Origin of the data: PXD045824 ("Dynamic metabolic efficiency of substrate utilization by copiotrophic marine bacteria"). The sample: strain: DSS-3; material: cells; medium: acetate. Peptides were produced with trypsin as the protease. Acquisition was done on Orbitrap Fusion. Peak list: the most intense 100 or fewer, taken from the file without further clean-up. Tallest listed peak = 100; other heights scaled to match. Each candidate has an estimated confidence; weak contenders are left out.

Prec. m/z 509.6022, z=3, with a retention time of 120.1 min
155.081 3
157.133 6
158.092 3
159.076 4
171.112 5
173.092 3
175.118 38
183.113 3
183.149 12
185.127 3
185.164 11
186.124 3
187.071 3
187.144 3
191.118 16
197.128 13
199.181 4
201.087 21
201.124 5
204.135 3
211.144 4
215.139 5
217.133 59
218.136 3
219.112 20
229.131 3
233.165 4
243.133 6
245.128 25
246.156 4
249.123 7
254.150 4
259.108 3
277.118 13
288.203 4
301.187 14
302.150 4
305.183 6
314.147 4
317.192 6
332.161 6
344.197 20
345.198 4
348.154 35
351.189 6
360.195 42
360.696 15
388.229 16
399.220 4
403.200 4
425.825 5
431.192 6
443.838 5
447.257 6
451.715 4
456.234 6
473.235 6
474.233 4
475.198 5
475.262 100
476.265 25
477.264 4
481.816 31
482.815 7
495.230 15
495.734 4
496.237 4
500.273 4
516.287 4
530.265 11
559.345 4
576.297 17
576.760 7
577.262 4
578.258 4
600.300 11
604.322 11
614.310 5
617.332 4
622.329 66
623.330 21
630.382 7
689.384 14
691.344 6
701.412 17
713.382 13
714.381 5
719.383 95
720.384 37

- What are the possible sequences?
  FAEFLTVPFSAAAR
Confidence: 99%

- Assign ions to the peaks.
  y(1)-NH3 158.092
int. SA 159.076
int. AE-CO 173.092
y(1) 175.118
int. TV-H2O 183.113
int. LT-CO 187.144
a(2) 191.118
int. VP 197.128
int. AE 201.087
int. TV 201.124
int. LT 215.139
int. PF-CO 217.133
int. PF-CO isotope 218.136
b(2) 219.112
y(2)-NH3 229.131
int. PF 245.128
y(2) 246.156
int. EF-CO 249.123
int. EF-H2O 259.108
int. EF 277.118
int. PFS-H2O 314.147
y(3) 317.192
int. PFS 332.161
int. VPF 344.197
int. VPF isotope 345.198
b(3) 348.154
y(7)-H2O²⁺ 351.189
y(7)²⁺ 360.195
y(7)²⁺ isotope 360.696
y(4) 388.229
int. PFSA 403.200
int. PFSAA 474.233
y(5) 475.262
y(5) isotope 476.265
y(5) 2nd isotope 477.264
y(6)-H2O 604.322
y(6) 622.329
y(6) isotope 623.330
b(6)-H2O 691.344
y(7) 719.383
y(7) isotope 720.384

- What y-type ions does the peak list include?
  y1, y2, y3, y4, y5, y6 and y7.

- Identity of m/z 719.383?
  m/z 719.383 = y(7); the last 7 residues (PFSAAAR), charge 1+.